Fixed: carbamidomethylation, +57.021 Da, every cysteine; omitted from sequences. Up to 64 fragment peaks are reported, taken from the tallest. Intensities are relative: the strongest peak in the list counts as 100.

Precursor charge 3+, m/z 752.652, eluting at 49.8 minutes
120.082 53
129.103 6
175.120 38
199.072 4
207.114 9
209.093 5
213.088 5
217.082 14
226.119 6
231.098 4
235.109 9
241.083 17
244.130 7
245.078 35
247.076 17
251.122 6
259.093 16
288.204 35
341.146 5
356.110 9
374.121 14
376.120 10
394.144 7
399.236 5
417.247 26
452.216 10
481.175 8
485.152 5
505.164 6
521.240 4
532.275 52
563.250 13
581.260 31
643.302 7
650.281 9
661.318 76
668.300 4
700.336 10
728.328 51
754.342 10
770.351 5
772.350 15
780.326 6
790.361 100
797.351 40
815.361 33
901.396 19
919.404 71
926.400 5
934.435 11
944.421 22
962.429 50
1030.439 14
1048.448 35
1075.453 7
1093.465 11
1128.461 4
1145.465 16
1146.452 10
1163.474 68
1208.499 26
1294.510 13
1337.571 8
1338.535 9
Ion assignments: y6 = 790.361 | y5 = 661.318 | y7 = 919.404 | y9 = 1163.474 | imm(F) = 120.082 | y4 = 532.275 | b6 = 728.328 | b8 = 962.429 | b7-H2O = 797.351 | y1 = 175.120 | y8 = 1048.448 | y2 = 288.204 | internal DE = 245.078 | b7 = 815.361 | b5 = 581.260 | b10 = 1208.499 | y3 = 417.247 | b8-H2O = 944.421 | y7-H2O = 901.396 | internal EE-H2O = 241.083 | internal MD = 247.076 | internal EE = 259.093 | y9-H2O = 1145.465 | y6-H2O = 772.350 | internal DEE = 374.121 | internal DE-CO = 217.082 | y8-H2O = 1030.439 | y10 = 1294.510 | b5-H2O = 563.250 | a8 = 934.435 | b9 = 1093.465 | y9-NH3 = 1146.452 | b4 = 452.216 | a6 = 700.336 | internal MDE = 376.120 | internal DEE-H2O = 356.110 | internal FS = 235.109 | internal FS-CO = 207.114 | internal SFMD = 481.175 | y5-H2O = 643.302 | internal DK = 244.130 | internal FMD = 394.144 | b9-H2O = 1075.453 | internal MDEE = 505.164 | internal PD = 213.088 | b2 = 209.093 | y3-H2O = 399.236 | internal EE-CO = 231.098
Peptide call: (pyro)-QPDKEFSFMDEEEEDEIR
Probability: 0.99
Chemical formula: C96H138N22O39S; Calculated monoisotopic mass: 2254.9212 Da; Explained intensity: 92%; Backbone bonds with an ion: 15 of 17; Measured neutral mass: 2254.934 Da

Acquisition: Biological source: Homo sapiens. For digestion, trypsin was used. Fragmentation: HCD.